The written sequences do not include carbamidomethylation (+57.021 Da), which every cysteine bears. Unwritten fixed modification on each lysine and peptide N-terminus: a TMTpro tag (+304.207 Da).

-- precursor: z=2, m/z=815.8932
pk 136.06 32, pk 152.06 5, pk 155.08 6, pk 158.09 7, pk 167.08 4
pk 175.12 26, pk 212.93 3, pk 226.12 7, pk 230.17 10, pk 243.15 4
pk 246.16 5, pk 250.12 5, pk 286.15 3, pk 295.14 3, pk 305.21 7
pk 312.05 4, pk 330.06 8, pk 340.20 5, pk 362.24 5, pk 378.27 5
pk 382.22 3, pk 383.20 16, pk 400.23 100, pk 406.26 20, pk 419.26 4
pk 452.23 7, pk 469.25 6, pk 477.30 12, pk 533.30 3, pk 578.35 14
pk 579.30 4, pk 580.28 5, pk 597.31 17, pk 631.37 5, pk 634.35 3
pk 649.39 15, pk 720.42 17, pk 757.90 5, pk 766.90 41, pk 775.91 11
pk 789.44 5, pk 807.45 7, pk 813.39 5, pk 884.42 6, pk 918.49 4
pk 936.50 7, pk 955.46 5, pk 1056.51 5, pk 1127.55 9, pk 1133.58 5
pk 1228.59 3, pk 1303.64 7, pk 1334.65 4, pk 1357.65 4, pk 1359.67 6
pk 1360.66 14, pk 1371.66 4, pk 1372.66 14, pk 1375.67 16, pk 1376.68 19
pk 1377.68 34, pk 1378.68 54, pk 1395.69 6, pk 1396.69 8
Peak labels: int. PG (155.08) | y1-NH3 (158.09) | y1 (175.12) | int. PGA (226.12) | y2 (246.16) | y3-NH3 (286.15) | tag ion (305.21) | a1 (378.27) | y4-H2O (382.22) | y4-NH3 (383.20) | y4 (400.23) | b1 (406.26) | y5-H3PO4 (469.25) | b2 (477.30) | b3 (578.35) | y6-H3PO4 (597.31) | b4-H2O (631.37) | b4 (649.39) | b5 (720.42) | precursor-H3PO4²⁺ (766.90) | b6-H2O (789.44) | b6 (807.45) | y8-H3PO4 (813.39) | y9-H3PO4 (884.42) | b7-H2O (918.49) | b7 (936.50) | y10-H3PO4 (955.46) | y11-H3PO4 (1056.51) | y12-H3PO4 (1127.55) | b9-H3PO4 (1133.58)
Peptide: TATAASEQS[Phospho]PGAR, confident, 99%
Mods: phosphorylation on S9
Molecular formula: C57[13C]7H109N18[15N]2O27P
Calculated mass: 1629.7684 Da
Mass error: +2.1 ppm
Cleavages seen: 10 of 12
Observed mass: 1629.772 Da
Order taken from the database: Q8-S9, P10-G11

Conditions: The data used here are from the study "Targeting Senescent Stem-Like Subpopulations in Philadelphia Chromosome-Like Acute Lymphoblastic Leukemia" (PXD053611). Sampled organism(s): Mus musculus. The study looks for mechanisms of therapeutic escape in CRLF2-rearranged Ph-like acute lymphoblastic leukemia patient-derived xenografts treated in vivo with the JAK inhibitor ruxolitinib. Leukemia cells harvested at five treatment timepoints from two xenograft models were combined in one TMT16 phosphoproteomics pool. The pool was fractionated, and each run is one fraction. The sample: run type: fraction series; material: leukemia cells from xenograft; health: CRLF2-rearranged Ph-like B-cell acute lymphoblastic leukemia; treatment: ruxolitinib in vivo; extract: TiO2 phosphopeptide enrichment; mixed channels: ruxolitinib 0, 3, 7, 28, 56 days in two xenograft models; fraction: 4. Proteolysis was carried out with trypsin. Instrument = Q Exactive HF; fragmentation = HCD.